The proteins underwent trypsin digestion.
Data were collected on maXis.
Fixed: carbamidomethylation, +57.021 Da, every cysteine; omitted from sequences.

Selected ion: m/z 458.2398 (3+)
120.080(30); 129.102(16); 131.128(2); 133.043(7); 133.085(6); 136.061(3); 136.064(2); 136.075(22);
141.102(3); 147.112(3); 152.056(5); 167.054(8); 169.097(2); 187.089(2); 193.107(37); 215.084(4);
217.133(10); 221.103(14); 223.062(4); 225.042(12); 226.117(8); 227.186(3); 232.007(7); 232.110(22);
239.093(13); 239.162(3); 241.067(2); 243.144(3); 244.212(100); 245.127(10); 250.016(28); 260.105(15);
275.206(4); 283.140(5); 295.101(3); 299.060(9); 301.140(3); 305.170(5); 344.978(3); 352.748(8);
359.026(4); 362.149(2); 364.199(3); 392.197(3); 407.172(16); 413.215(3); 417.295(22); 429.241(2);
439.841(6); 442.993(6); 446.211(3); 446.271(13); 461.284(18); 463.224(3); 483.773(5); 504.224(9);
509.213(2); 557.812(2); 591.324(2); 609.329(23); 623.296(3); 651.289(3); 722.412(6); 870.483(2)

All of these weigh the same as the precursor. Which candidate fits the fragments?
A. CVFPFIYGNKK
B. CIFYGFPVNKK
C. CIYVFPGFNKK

Which one? A, CVFPFIYGNKK.

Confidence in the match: 99%
Peaks accounted for: 147.112 [y1]; 275.206 [y2]; 446.271 [y4]; 609.329 [y5]; 305.170 [y5²⁺]; 722.412 [y6]; 483.773 [y8²⁺]; 260.105 [b2]; 407.172 [b3]; 504.224 [b4]; 651.289 [b5]; 129.102 [y1-H2O]; 429.241 [y4-NH3]; 133.043 [a1]; 232.110 [a2]; 623.296 [a5]; 392.197 [int FPF]; 463.224 [int YGNK]; 120.080 [immonium F]; 136.075 [immonium Y]